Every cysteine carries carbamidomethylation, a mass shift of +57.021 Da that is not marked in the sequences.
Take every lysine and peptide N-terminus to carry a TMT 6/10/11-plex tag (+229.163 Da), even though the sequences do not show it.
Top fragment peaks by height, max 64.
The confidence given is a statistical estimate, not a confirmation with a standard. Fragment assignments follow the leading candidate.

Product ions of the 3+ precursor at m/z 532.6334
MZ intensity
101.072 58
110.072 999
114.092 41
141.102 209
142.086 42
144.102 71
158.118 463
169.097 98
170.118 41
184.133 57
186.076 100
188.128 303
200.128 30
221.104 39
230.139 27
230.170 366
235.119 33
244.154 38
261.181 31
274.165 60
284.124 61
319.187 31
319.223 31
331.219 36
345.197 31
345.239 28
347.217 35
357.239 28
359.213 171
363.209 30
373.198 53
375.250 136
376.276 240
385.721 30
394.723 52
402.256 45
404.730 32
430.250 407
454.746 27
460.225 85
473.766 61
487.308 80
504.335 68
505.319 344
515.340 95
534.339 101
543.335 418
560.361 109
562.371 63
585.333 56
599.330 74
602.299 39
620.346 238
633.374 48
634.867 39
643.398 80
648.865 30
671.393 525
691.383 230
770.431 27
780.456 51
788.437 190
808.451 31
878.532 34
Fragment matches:
- 376.28: y1
- 505.32: y2
- 620.35: y3
- 691.38: y4
- 788.44: y5
- 394.72: y5^2+
- 359.21: b1
- 430.25: b2
- 543.34: b3
- 671.39: b4
- 808.45: b5
- 404.73: b5^2+
- 487.31: y2-H2O
- 244.15: y2-H2O^2+
- 770.43: y5-H2O
- 602.30: b9-NH3^2+
- 331.22: a1
- 402.26: a2
- 515.34: a3
- 643.40: a4
- 780.46: a5
- 141.10: int PA-CO
- 169.10: int PA
- 235.12: int HP
- 284.12: int PAD
- 101.07: Q immonium
- 110.07: H immonium
- 230.17: intact tag
Proposed peptides:
1) EAIQHPADEK [99%]
Mods: only the fixed ones | Error: +3.9 ppm | Explained intensity: 67% | Backbone bonds with an ion: 9 of 9 | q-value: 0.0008 | Source protein: CYFIP-related Rac1 interactor B (Cyrib, Q921M7) | Protein positions: 65-74

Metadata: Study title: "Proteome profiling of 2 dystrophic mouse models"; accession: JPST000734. The origin of the sample is Mus musculus. Digestion: trypsin. Acquisition details: instrument Q Exactive, fragmentation HCD.